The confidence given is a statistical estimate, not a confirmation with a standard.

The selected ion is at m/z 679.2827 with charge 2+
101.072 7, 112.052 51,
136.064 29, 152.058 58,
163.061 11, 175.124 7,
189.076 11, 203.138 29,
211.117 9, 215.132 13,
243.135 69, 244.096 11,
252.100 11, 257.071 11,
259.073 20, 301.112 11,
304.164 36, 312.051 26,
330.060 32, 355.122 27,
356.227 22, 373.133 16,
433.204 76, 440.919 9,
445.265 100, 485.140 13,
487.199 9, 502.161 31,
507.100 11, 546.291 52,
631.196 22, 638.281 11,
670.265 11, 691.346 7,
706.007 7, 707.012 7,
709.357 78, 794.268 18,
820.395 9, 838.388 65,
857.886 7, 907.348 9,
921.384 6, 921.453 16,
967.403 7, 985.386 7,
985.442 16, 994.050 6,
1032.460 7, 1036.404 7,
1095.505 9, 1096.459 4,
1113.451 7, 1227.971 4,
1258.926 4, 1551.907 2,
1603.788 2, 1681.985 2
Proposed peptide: EDQM(+15.99)EYIEER (prob. 50%); alternatively EDQM(+15.99)EYLEER (prob. 50%)
Mass alone cannot separate the I and L versions.
Explained peaks, assuming the first:
- 101.072: imm Q
- 243.135: int. IE
- 244.096: int. DQ
- 304.164: y2
- 355.122: b3-H2O
- 373.133: b3
- 433.204: y3
- 502.161: b4-H2O
- 546.291: y4
- 631.196: b5-H2O
- 670.265: precursor-H2O++
- 691.346: y5-H2O
- 709.357: y5
- 794.268: b6-H2O
- 820.395: y6-H2O
- 838.388: y6
- 907.348: b7-H2O
- 967.403: y7-H2O
- 985.442: y7
- 1036.404: b8-H2O
- 1096.459: y8-NH3

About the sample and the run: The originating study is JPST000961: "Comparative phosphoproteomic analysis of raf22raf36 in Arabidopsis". Material from Arabidopsis thaliana was analysed. Proteolytic enzyme: trypsin. Mass spectrometer used: TripleTOF 5600.